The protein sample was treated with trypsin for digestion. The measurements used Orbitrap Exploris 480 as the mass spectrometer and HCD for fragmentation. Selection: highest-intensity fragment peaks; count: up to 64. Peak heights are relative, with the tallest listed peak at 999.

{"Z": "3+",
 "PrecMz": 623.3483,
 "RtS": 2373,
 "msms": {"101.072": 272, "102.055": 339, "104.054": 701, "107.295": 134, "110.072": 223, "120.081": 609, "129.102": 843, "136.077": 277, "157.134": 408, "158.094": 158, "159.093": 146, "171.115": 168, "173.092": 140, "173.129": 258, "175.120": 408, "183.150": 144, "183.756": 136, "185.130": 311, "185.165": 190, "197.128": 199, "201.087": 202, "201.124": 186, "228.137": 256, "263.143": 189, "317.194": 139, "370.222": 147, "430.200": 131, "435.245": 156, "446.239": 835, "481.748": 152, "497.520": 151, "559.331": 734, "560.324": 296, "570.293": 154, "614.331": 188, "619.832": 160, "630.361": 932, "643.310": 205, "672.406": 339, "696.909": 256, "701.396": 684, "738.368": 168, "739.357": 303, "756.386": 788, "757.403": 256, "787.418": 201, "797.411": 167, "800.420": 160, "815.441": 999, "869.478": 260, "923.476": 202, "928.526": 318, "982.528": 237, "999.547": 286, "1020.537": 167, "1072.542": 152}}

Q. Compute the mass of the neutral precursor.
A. 1867.023 Da, which is the difference m/z − 1.00728 multiplied by 3.

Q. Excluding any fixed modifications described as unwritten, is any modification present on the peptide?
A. No.

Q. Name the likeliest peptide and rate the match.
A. IADQTNLLALNAAIEAAR
Confidence: near certain

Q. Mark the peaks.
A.
mz,ion
101.072,immonium Q
102.055,immonium E
157.134,a2
158.094,y1-NH3
173.092,EA-CO internal
175.120,y1
185.130,b2
201.087,EA internal
228.137,NL internal
317.194,y3
446.239,y4
559.331,y5
630.361,y6
643.310,b6
701.396,y7
739.357,b7-NH3
756.386,b7
815.441,y8
869.478,b8
923.476,b9-NH3
928.526,y9
982.528,y10-NH3

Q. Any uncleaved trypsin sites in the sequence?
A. There are none.

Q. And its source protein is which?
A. HAMP domain-containing protein (GFC01_15235, A0A6N7IU52, Desulfofundulus thermobenzoicus), residues 463 to 480; number of other genes with the same peptide: 8.